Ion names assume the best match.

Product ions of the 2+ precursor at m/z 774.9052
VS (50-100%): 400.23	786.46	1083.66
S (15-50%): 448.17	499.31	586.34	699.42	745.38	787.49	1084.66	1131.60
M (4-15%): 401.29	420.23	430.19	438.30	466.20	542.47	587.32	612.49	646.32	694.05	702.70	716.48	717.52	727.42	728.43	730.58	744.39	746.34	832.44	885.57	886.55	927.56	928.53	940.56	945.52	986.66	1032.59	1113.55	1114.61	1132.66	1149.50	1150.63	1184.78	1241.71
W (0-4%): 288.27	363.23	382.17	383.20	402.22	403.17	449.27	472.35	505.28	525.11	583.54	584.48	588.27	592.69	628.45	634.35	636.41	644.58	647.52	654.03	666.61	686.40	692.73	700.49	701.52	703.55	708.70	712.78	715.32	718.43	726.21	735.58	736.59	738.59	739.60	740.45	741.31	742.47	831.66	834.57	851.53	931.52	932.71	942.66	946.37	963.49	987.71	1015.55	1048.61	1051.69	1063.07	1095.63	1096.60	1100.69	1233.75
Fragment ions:
383.20,y3-NH3
400.23,y3
401.29,y3 isotope
438.30,a5
448.17,b5-H2O
449.27,b5-H2O isotope
466.20,b5
499.31,y4
542.47,y10²⁺
586.34,y5
587.32,y5 isotope
612.49,y12-H2O²⁺
646.32,b7-H2O
647.52,b7-H2O isotope
694.05,y13-H2O²⁺
699.42,y6
700.49,y6 isotope
745.38,b8-H2O
746.34,b8-H2O isotope
786.46,y7
787.49,y7 isotope
832.44,b9-H2O
885.57,y8
886.55,y8 isotope
945.52,b10-H2O
946.37,b10-H2O isotope
963.49,b10
986.66,y9
987.71,y9 isotope
1032.59,b11-H2O
1083.66,y10
1084.66,y10 isotope
1131.60,b12-H2O
1132.66,b12-H2O isotope
1149.50,b12
1150.63,b12 isotope
1241.71,y12
Likeliest peptide: SGYGTPTVSISVPQR 0.99
PTMs: none
Molecular formula: C67H109N19O23
Calculated mass: 1547.7944 Da
Explained intensity: 73%
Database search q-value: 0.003
Order not fixed by the main ion series: S1-Y3, G4-T5, P13-R15

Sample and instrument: The study covers Mesomycoplasma hyopneumoniae 232 and Mycoplasma feriruminatoris. Sample conditions: strain: 232; material: cells; medium: Hayflick medium without glucose with 0.5% sodium pyruvate; time: 48 h growth. The digestion used trypsin. The mass spectrometer used was LTQ Orbitrap Velos, with CID as the fragmentation method. Fragments were measured at unit resolution, so match them within 0.5 m/z.